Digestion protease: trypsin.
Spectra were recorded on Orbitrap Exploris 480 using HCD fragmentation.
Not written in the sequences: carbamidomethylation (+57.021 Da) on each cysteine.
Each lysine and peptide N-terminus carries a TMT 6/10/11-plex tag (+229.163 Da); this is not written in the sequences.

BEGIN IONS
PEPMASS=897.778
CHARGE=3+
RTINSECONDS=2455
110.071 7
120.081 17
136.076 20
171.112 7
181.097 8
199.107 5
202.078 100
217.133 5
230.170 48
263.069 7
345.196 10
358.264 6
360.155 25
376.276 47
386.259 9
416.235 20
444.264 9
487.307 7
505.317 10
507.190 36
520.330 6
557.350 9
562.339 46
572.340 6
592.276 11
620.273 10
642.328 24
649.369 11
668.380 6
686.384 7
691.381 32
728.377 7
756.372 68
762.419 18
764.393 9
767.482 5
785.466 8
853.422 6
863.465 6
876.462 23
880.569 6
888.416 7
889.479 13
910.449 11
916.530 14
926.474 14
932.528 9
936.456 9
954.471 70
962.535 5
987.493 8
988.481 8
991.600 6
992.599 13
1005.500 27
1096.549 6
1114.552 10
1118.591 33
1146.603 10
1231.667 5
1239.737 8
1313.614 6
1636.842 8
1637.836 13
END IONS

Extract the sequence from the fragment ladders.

The precursor ion (m/z 897.778, charge 3+) has a neutral mass of 2690.312 Da.

y fragments, read from the C-terminus, starting with one water and one proton (19.018):
y1 376.276: +357.258 = K(+229.16)
y2 505.317: +129.041 = E
y3 562.339: +57.022 = G
y4 691.381: +129.042 = E
y5 762.419: +71.038 = A
y6 876.462: +114.043 = N
y7 1005.500: +129.038 = E
y8 1118.591: +113.091 = L/I
y9 1231.667: +113.076 = L/I
From the last y ion to the intact peptide (MH+): 1459.65 = a gap, left open

We read the b series from the N-terminus, starting from a proton (1.007):
b1 345.196: +344.189 = D with the terminal +229.16
b2 416.235: +71.039 = A
b4 642.328: +226.093 = possibly E + P
b5 756.372: +114.044 = N
b6 853.422: +97.050 = P
b7 954.471: +101.049 = T
b? 1313.614: +359.143 = a gap, left open

The complement of y 1231.667 lies 147.05 from b 1313.614: M(+15.99)

Result: DA<226.093>NPT<359.143>M[+15.9949]LLENAEGEK, incomplete where a mass is shown. L stands for leucine or isoleucine, which have the same mass.

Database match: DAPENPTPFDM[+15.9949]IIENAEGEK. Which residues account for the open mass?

226.093: PE, 226.095 by calculation
359.143: PFD, 359.148 by calculation
Calculated mass 2690.315 Da; observed 2690.312 Da.

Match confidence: secure, 99%
Peak identities: {"120.081": "imm. F", "171.112": "internal PT-CO", "181.097": "internal PT-H2O", "199.107": "internal PT", "230.170": "intact tag", "263.069": "internal DM[+15.9949]", "345.196": "b1", "358.264": "y1-H2O", "360.155": "internal PFD", "376.276": "y1", "416.235": "b2", "487.307": "y2-H2O", "505.317": "y2", "507.190": "internal PFDM[+15.9949]", "562.339": "y3", "620.273": "internal PFDM[+15.9949]I", "642.328": "b4", "691.381": "y4", "728.377": "a5", "756.372": "b5", "762.419": "y5", "853.422": "b6", "876.462": "y6", "926.474": "a7", "936.456": "b7-H2O", "954.471": "b7", "987.493": "y7-H2O", "988.481": "y7-NH3", "1005.500": "y7", "1118.591": "y8", "1231.667": "y9", "1313.614": "b10"}